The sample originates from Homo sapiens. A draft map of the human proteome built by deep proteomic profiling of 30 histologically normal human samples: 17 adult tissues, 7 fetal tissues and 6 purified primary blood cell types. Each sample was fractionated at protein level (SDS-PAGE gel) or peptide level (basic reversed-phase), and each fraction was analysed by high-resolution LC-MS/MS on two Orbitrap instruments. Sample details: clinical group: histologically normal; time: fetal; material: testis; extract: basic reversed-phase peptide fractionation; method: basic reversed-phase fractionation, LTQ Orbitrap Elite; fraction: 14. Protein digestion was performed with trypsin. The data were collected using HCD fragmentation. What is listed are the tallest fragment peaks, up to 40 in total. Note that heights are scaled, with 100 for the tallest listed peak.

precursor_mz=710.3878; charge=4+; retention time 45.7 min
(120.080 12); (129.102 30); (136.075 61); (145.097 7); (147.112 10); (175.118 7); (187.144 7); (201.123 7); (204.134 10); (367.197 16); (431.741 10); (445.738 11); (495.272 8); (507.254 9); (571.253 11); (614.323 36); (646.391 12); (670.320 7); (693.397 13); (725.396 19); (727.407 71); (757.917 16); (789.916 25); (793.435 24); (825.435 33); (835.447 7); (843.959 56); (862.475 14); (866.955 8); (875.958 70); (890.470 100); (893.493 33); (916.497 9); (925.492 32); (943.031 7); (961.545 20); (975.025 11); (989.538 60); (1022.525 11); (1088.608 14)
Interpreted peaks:
890.470 b(7)
727.407 b(6)
875.958 y(16)++
136.075 immonium Y
989.538 b(8)
843.959 y(16)-CH4SO++
614.323 b(5)
893.493 y(17)-CH4SO++
825.435 y(15)++
925.492 y(17)++
129.102 y(1)-H2O
789.916 y(14)++
793.435 y(15)-CH4SO++
961.545 a(8)
725.396 y(13)++
757.917 y(14)-CH4SO++
367.197 y(3)
862.475 a(7)
1088.608 b(9)
693.397 y(13)-CH4SO++
445.738 b(7)++
975.025 y(18)++
571.253 y(5)
204.134 y(2)
147.112 y(1)
507.254 y(5)-CH4SO
495.272 b(8)++
866.955 y(16)-H2O++
201.123 VT internal
943.031 y(18)-CH4SO++
670.320 y(6)
First choice: NTRLEIYVVTAEGLRPVKEVGM[+15.9949]YGK, confident
Molecular formula: C126H208N34O38S
Theoretical neutral mass: 2837.5109 Da
From protein: DNA damage-binding protein 1 (DDB1, Q16531)
Organism: Homo sapiens